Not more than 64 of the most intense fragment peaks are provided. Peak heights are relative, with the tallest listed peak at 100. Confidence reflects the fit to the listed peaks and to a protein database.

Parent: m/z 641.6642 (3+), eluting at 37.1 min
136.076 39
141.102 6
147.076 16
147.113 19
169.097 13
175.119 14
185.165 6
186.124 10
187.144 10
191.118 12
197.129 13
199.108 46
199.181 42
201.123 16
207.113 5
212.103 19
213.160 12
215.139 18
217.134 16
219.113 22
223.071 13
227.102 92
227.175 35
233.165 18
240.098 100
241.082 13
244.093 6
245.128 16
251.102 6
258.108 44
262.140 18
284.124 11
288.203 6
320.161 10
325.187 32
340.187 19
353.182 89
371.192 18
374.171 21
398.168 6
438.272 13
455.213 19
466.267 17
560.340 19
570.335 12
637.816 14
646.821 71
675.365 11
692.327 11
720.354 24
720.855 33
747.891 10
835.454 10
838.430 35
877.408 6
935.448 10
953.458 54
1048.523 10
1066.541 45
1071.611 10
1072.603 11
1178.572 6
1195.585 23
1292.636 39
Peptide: EQLIFPEIDYDK[Carbamidomethyl]IDK
Confidence in the match: 0.70
Measured neutral mass: 1921.971 Da
Fragment ions: {"136.076": "imm. Y", "147.113": "y1", "199.108": "internal PE-CO", "199.181": "internal LI-CO", "217.134": "internal FP-CO", "227.102": "internal PE", "227.175": "internal LI", "240.098": "b2-H2O", "241.082": "b2-NH3", "245.128": "internal FP", "258.108": "b2", "262.140": "y2", "340.187": "internal PEI", "353.182": "b3-H2O", "371.192": "b3", "374.171": "internal FPE", "455.213": "internal PEID", "466.267": "b4-H2O", "560.340": "y4", "637.816": "y10-H2O^2", "646.821": "y10^2", "675.365": "y5", "720.354": "y11^2", "720.855": "y11^2 M+1", "838.430": "y6", "935.448": "y7-H2O", "953.458": "y7", "1048.523": "y8-H2O", "1066.541": "y8", "1195.585": "y9", "1292.636": "y10"}

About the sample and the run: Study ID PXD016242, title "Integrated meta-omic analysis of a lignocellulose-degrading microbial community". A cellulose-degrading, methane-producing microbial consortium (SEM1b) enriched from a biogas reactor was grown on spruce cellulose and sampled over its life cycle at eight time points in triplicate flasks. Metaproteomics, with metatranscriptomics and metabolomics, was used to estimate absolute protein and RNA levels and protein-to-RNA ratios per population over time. The sample: organism: SEM1b microbial consortium (Ruminiclostridium thermocellum, Coprothermobacter proteolyticus, Methanothermobacter thermautotrophicus and others); material: cells from culture; medium: spruce cellulose medium; time: 13 h. Proteins were subjected to digestion with trypsin. Recorded with HCD fragmentation (instrument: Q Exactive).